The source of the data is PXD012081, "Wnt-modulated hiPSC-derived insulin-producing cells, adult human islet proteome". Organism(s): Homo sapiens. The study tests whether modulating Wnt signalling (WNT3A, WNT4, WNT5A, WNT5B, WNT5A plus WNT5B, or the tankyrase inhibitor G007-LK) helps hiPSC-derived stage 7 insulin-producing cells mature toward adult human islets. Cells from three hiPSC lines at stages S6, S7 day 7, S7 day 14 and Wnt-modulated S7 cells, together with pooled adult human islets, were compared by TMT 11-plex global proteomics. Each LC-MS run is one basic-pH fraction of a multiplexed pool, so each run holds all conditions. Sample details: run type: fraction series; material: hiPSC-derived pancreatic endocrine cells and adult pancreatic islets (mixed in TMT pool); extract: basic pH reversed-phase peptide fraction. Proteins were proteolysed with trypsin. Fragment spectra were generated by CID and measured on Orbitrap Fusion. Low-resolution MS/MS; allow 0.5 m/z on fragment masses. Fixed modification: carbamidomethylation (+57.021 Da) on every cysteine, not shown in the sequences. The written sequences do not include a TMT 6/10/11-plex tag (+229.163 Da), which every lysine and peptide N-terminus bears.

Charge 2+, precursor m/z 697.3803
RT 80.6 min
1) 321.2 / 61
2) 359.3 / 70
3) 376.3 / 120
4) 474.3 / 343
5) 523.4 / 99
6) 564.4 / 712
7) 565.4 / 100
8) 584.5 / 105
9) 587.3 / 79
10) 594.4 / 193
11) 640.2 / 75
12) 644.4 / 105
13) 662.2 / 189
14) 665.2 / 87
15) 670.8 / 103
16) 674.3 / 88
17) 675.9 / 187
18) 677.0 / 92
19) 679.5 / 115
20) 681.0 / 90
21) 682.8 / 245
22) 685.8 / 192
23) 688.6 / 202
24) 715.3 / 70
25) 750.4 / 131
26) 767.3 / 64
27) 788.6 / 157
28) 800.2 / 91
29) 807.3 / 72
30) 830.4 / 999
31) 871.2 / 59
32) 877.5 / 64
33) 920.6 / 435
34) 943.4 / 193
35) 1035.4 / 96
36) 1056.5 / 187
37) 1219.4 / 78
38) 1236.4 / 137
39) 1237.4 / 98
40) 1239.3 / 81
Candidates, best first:
  EDIQDIIYR - high
Elemental formula: C59[13C]4H101N14[15N]O20
Monoisotopic mass: 1392.7452 Da
Error: +0.6 ppm
Explained intensity: 56%
From protein: PMS1 protein homolog 1 (PMS1, P54277)
Location: 895-903
Order taken from the database: Y8-R9
What each peak is:
321.2: y2-NH3
359.3: b1
474.3: b2
564.4: y4
565.4: y4 iso1
587.3: b3
679.5: y5
688.6: p-H2O^2+
715.3: b4
807.3: y6
830.4: b5
920.6: y7
943.4: b6
1035.4: y8
1056.5: b7